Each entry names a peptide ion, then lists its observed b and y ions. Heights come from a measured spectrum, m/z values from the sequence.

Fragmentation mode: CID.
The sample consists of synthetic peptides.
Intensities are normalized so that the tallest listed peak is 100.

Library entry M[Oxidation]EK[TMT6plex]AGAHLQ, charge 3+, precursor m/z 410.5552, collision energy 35
147.076 11 y1
199.113 2 y3++
260.160 11 y2
263.143 4 y5++
277.085 24 b2
298.661 7 y6++
317.675 100 b3++
353.194 40 b4++
381.704 11 b5++
397.219 15 y3
417.223 2 b6++
468.257 16 y4
477.290 62 y7++
485.753 19 b7++
525.278 38 y5
541.811 20 y8++
542.295 77 b8++
596.315 49 y6
634.343 2 b3

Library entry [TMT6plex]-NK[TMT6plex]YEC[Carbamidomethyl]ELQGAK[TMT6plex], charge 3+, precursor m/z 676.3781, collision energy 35
316.700 2 y4++
344.213 4 b1
351.239 6 b2++
373.242 2 y5++
376.276 28 y1
432.771 6 b3++
437.763 4 y6++
447.313 17 y2
497.292 34 b4++
504.334 90 y3
517.779 1 y7++
577.307 25 b5++
582.300 1 y8++
632.393 55 y4
641.829 100 b6++
663.832 5 y9++
698.371 95 b7++
701.471 2 b2
745.477 26 y5
762.400 91 b8++
790.911 25 b9++
826.429 21 b10++
842.461 8 y10++
864.534 3 b3
874.520 9 y6
993.577 5 b4
1034.550 13 y7
1163.593 3 y8
1282.650 3 b6
1326.656 2 y9
1395.734 3 b7

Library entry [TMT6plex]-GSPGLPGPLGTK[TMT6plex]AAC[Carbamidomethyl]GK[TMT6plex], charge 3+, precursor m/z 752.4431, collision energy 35
287.192 5 b1
374.224 22 b2
376.276 7 y1
433.297 8 y2
528.298 21 b4
546.834 9 y6++
593.328 14 y3
597.357 6 y7++
625.868 27 y8++
641.382 58 b5
664.365 18 y4
682.410 1 y9++
730.937 65 y10++
735.402 21 y5
738.435 4 b6
759.447 7 y11++
760.964 10 b12++
795.456 10 b7
796.482 14 b13++
807.974 100 y12++
832.001 18 b14++
864.516 10 y13++
893.026 6 y14++
912.016 9 b15++
940.527 8 b16++
941.553 69 y15++
985.069 8 y16++
1005.593 7 b9
1062.615 2 b10
1092.660 6 y6
1163.662 2 b11
1193.708 3 y7
1250.729 8 y8
1363.813 2 y9
1460.866 6 y10
1517.887 2 y11
1614.940 5 y12

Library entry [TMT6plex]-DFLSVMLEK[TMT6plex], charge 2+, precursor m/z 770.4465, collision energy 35
345.197 44 b1
375.225 3 y4++
376.276 53 y1
492.266 47 b2
505.318 38 y2
605.350 59 b3
618.402 35 y3
692.382 62 b4
749.443 100 y4
791.450 35 b5
848.511 41 y5
922.491 56 b6
935.543 92 y6
1035.575 30 b7
1048.627 30 y7
1164.617 42 b8
1195.696 47 y8

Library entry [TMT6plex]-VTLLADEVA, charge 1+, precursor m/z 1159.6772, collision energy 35
329.239 1 b1
430.286 8 b2
543.370 17 b3
656.454 28 b4
727.492 23 b5
842.518 77 b6
971.561 95 b7
1070.630 100 b8

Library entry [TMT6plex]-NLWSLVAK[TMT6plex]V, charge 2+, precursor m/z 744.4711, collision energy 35
344.213 40 b1
457.297 45 b2
475.344 27 y2
516.326 1 y7++
546.381 57 y3
572.868 3 y8++
643.377 41 b3
645.450 48 y4
685.932 100 b8++
730.409 28 b4
758.534 23 y5
843.493 31 b5
845.566 64 y6
942.561 44 b6
1013.598 21 b7
1031.645 65 y7
1144.729 20 y8

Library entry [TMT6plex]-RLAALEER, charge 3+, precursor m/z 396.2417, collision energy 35
175.119 17 y1
193.639 4 b1++
250.181 2 b2++
273.648 2 y4++
285.700 5 b3++
304.162 53 y2
321.218 5 b4++
344.685 2 y6++
377.760 27 b5++
386.271 3 b1
433.204 11 y3
442.282 100 b6++
506.803 53 b7++
546.288 8 y4
617.325 5 y5
688.362 2 y6
754.514 1 b5